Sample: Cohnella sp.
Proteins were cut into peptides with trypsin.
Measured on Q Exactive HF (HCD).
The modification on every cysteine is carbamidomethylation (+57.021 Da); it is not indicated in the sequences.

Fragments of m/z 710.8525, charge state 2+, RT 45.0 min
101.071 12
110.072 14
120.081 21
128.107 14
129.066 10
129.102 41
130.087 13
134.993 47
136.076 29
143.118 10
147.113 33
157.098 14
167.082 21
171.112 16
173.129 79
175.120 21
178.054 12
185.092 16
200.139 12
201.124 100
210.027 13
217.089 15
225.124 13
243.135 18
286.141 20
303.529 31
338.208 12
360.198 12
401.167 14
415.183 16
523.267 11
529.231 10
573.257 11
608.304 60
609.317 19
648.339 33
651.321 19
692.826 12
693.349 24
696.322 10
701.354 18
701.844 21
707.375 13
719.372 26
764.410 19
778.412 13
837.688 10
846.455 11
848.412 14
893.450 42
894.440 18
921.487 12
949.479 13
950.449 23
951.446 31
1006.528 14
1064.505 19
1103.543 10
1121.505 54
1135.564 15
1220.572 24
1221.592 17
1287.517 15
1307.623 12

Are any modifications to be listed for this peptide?
No, none to report.

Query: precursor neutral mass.
1419.690 Da, calculated as (m/z − 1.00728) × 2.

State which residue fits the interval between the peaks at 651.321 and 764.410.
A gap of 113.089 fits leucine or isoleucine (L/I), residue mass 113.084.

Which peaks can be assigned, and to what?
m/z 175.120: y1 +R
m/z 360.198: y3 +GQ
m/z 523.267: y4 +Y
m/z 651.321: y5 +Q
m/z 764.410: y6 +I
m/z 893.450: y7 +E
m/z 1006.528: y8 +L
m/z 1135.564: y9 +E
m/z 1307.623: y11 +GD
m/z 171.112: b2 +IG
m/z 286.141: b3 +D
m/z 415.183: b4 +E
m/z 143.118: a2
m/z 701.844: prec-H2O++
m/z 101.071: imm(Q)
m/z 136.076: imm(Y)

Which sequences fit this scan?
IGDELEIQYGQR [0.90]

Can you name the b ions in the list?
b2, b3 and b4.

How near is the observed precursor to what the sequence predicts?
The computed m/z is 710.8570; the error is therefore -6.3 ppm.